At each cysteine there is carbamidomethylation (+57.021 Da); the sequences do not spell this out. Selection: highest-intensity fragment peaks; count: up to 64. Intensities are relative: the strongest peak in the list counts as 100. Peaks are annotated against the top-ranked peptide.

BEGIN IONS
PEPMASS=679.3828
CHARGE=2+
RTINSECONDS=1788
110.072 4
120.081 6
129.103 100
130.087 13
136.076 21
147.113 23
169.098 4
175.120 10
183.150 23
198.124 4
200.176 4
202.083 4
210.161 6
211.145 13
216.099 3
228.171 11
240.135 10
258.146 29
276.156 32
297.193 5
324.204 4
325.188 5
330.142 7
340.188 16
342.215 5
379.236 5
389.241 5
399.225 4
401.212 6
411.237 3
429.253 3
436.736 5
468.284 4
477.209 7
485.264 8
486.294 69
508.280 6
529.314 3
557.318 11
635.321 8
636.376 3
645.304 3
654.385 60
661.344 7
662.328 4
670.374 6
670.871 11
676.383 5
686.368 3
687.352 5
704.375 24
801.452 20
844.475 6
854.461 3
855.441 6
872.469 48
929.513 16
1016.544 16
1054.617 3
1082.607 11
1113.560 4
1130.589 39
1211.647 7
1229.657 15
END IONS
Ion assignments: [(120.081, "immonium F"), (129.103, "y1-H2O"), (130.087, "y1-NH3"), (147.113, "y1"), (169.098, "int. PA"), (200.176, "a2"), (202.083, "int. NS"), (210.161, "b2-H2O"), (211.145, "b2-NH3"), (216.099, "int. SGA"), (228.171, "b2"), (258.146, "y2-H2O"), (276.156, "y2"), (324.204, "b3-H2O"), (325.188, "b3-NH3"), (330.142, "int. NSGA"), (340.188, "int. PIE"), (342.215, "b3"), (379.236, "int. PAPI"), (389.241, "y3"), (411.237, "b4-H2O"), (436.736, "b9++"), (468.284, "y4-H2O"), (485.264, "b10++"), (486.294, "y4"), (508.280, "int. PAPIE"), (636.376, "y6-H2O"), (654.385, "y6"), (670.374, "p-H2O++"), (670.871, "p-NH3++"), (676.383, "a7"), (686.368, "b7-H2O"), (687.352, "b7-NH3"), (704.375, "b7"), (801.452, "y7"), (844.475, "a9"), (854.461, "b9-H2O"), (855.441, "b9-NH3"), (872.469, "b9"), (929.513, "y9"), (1016.544, "y10"), (1082.607, "b11"), (1113.560, "y11-NH3"), (1130.589, "y11"), (1211.647, "b12"), (1229.657, "y12")]
Suggested sequence: KVNSGAFPAPIEK
How sure: 99%
Competing matches: none in contention
Calculated monoisotopic mass: 1356.7402 Da | Precursor error: +8.0 ppm | Matched intensity: 84% | Backbone bonds with an ion: 10 of 12 | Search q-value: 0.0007 | Precursor neutral mass: 1356.751 Da

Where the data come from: The material is from Homo sapiens. Digested with trypsin. Instrument: Q Exactive; fragmentation: HCD.